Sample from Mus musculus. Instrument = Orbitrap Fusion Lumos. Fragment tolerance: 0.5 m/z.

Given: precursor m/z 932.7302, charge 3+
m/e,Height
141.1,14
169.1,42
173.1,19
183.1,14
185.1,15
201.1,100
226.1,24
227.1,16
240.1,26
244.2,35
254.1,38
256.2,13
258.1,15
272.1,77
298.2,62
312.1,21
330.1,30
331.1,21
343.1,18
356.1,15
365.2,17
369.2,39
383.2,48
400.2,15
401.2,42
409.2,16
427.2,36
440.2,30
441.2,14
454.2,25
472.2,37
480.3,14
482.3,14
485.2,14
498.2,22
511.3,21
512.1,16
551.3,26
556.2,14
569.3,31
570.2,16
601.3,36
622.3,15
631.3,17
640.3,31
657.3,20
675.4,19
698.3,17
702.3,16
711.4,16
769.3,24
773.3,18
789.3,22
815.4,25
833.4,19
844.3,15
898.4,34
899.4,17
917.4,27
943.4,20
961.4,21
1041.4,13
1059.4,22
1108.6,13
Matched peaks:
244.2	y2 +PK
498.2	y4 +S(+79.97)S
773.3	y7 +SST
844.3	y8 +A
1059.4	y11 +GAS
201.1	b2 +EA
272.1	b3 +A
401.2	b4 +E
472.2	b5 +A
601.3	b6 +E
698.3	b7 +P
769.3	b8 +A
898.4	b9 +E
226.1	y2-H2O
400.2	y4-H3PO4
675.4	y7-H3PO4
833.4	y9-H3PO4
961.4	y11-H3PO4
183.1	b2-H2O
254.1	b3-H2O
383.2	b4-H2O
454.2	b5-H2O
173.1	a2
899.4	b9 13C
Peptide matches: {"EAAEAEPAEPSSPAAEAEGASASSTS(+79.97)SPK": "70%", "EAAEAEPAEPSSPAAEAEGASASSTSS(+79.97)PK": "10%", "EAAEAEPAEPSSPAAEAEGASASS(+79.97)TSSPK": "5%", "EAAEAEPAEPSSPAAEAEGASAS(+79.97)STSSPK": "5%"}
Organism: Mus musculus